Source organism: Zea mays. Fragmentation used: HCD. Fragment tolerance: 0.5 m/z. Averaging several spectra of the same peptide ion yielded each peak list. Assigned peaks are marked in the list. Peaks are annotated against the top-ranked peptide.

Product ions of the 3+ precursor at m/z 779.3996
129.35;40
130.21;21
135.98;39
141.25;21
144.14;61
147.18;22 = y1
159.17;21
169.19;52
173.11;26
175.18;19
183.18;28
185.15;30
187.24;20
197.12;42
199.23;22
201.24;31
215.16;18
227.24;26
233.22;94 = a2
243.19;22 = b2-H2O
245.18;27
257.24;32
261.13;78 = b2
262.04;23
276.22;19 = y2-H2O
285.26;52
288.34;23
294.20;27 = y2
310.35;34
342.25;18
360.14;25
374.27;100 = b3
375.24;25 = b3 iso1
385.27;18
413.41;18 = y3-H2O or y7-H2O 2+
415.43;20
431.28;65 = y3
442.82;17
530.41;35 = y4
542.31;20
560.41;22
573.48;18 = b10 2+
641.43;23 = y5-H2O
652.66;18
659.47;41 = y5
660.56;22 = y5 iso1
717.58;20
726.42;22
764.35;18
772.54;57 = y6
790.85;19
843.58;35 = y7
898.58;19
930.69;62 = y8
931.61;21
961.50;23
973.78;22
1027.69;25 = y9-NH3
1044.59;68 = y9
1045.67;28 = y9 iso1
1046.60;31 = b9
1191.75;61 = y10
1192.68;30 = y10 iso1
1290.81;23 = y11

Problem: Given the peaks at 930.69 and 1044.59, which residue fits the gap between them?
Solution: The observed gap, 113.90, agrees with the residue mass of asparagine (N), 114.04.

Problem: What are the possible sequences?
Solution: M[+15.9949]LLLSLDEDVFNSALEVHFK - 99%

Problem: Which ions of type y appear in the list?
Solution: y1, y2, y3, y4, y5, y6, y7, y8, y9, y10 and y11.

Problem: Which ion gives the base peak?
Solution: What appears at m/z 374.27 is b3, namely the first 3 residues (MLL), charge 1+.

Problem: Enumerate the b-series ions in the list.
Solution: b2, b3, b9 and b10.